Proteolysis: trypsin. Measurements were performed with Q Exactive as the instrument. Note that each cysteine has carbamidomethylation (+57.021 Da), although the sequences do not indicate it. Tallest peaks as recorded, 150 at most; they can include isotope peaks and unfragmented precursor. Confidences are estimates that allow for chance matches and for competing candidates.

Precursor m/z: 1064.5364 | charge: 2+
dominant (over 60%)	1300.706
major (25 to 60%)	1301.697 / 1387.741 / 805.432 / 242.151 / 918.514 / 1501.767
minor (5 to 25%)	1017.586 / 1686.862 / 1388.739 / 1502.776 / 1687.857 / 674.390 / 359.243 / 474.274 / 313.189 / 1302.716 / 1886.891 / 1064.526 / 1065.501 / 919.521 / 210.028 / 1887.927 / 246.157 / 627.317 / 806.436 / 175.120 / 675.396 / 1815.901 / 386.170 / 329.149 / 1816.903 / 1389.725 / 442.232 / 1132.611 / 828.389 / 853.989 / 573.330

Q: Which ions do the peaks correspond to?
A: {"175.12": "y1", "246.16": "y2", "359.24": "y3", "474.27": "y4", "573.33": "y5", "674.39": "y6", "805.43": "y7", "918.51": "y8", "1017.59": "y9", "1132.61": "y10", "1300.71": "y12", "1387.74": "y13", "1501.77": "y14", "1686.86": "y16", "1815.90": "y17", "242.15": "b2", "313.19": "b3", "442.23": "b4", "627.32": "b6", "828.39": "b8", "329.15": "internal-QAE", "386.17": "internal-QAEG", "675.40": "y6 iso1", "806.44": "y7 iso1", "919.52": "y8 iso1", "1388.74": "y13 iso1", "1502.78": "y14 iso1", "1687.86": "y16 iso1", "1816.90": "y17 iso1"}

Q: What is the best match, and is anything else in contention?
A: IQAEGQNSPADVIMTVDIAR - very high